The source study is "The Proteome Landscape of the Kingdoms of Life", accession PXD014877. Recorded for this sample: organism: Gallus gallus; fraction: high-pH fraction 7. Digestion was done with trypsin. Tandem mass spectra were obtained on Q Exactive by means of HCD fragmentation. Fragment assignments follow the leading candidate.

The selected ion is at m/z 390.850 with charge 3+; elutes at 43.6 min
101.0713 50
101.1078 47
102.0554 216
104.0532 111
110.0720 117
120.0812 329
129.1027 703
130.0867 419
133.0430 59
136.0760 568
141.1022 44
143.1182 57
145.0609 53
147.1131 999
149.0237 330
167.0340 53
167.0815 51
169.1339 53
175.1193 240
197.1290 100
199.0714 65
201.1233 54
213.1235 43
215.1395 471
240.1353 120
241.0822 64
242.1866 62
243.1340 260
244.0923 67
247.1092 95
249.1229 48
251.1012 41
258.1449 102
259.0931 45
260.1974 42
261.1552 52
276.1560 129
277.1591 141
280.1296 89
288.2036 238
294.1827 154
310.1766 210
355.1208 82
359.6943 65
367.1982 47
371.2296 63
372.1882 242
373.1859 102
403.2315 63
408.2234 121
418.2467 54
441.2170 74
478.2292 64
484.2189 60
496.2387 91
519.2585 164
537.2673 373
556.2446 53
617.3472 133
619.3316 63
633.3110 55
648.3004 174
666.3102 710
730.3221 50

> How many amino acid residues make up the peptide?
9 residues.

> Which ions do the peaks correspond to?
y1 at 147.1131, y2 at 310.1766, y3 at 441.2170, y4 at 556.2446, b2 at 242.1866, b3 at 371.2296, b6 at 730.3221, y1-H2O at 129.1027, y1-NH3 at 130.0867, a1 at 101.1078, imm E at 102.0554, imm M at 104.0532, imm Y at 136.0760

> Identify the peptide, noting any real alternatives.
1. KLEEDDMYK, probability 99%

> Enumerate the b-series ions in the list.
b2, b3 and b6.